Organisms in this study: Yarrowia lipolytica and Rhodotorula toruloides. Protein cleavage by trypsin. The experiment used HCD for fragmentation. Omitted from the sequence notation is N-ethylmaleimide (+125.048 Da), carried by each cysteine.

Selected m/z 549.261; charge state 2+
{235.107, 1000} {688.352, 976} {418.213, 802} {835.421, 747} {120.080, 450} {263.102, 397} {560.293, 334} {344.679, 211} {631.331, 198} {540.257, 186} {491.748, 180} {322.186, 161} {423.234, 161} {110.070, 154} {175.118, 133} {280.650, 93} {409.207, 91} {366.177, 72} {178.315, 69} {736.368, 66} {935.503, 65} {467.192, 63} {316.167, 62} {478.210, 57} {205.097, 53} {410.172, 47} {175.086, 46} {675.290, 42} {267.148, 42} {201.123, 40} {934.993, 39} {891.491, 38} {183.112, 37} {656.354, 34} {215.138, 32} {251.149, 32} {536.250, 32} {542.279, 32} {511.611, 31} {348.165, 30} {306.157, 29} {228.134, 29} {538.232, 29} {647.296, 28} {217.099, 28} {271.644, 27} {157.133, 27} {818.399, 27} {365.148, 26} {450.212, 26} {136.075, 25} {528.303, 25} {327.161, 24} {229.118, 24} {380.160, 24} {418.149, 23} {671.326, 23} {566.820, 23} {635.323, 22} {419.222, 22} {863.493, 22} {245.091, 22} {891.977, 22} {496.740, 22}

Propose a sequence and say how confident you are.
{"DFFGAHTFR": 0.99}

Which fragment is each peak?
{"175.118": "y1", "322.186": "y2", "423.234": "y3", "560.293": "y4", "280.650": "y4(2+)", "631.331": "y5", "316.167": "y5(2+)", "688.352": "y6", "344.679": "y6(2+)", "835.421": "y7", "418.213": "y7(2+)", "491.748": "y8(2+)", "263.102": "b2", "410.172": "b3", "467.192": "b4", "538.232": "b5", "675.290": "b6", "542.279": "y4-18", "271.644": "y4-18(2+)", "671.326": "y6-17", "818.399": "y7-17", "409.207": "y7-18(2+)", "245.091": "b2-18", "235.107": "a2", "647.296": "a6", "540.257": "precursor-18(2+)", "205.097": "internal FG", "110.070": "Imm-H", "120.080": "Imm-F"}

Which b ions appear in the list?
b2, b3, b4, b5 and b6.

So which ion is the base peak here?
What appears at m/z 235.107 is a2, namely the first 2 residues (DF), charge 1+, minus CO.

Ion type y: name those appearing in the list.
y1, y2, y3, y4, y5, y6, y7 and y8.

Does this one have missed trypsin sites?
None present.